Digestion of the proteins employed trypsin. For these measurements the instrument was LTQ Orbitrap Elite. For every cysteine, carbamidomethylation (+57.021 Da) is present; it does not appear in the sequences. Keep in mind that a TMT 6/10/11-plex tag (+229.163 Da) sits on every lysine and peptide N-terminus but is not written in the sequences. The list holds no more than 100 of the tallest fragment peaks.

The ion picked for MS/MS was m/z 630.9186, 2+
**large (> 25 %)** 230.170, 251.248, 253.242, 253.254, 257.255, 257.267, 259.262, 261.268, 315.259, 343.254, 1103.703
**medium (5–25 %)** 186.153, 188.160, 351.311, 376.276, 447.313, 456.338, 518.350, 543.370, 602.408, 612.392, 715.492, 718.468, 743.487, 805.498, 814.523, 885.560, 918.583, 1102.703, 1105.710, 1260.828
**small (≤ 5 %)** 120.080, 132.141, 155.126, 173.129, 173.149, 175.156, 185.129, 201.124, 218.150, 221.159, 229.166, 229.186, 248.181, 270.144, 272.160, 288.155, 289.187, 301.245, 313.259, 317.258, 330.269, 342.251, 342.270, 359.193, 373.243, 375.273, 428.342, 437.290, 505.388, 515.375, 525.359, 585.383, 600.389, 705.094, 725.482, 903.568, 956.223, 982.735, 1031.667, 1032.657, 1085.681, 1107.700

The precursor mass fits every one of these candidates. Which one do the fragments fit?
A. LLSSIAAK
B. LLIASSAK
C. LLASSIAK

LLSSIAAK, labeled A.

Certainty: near certain, 99%
Peaks accounted for:
ion	m/z
y1	376.276
y2	447.313
y3	518.350
y5	718.468
y6	805.498
y7	918.583
b1	343.254
b2	456.338
b3	543.370
b5	743.487
b6	814.523
b7	885.560
b3-H2O	525.359
b4-H2O	612.392
b5-H2O	725.482
a1	315.259
a2	428.342
a3	515.375
a5	715.492
prec	1260.828
int. LSS-H2O	270.144
int. SIA	272.160
int. LSS	288.155
int. SSIA	359.193
intact tag	230.170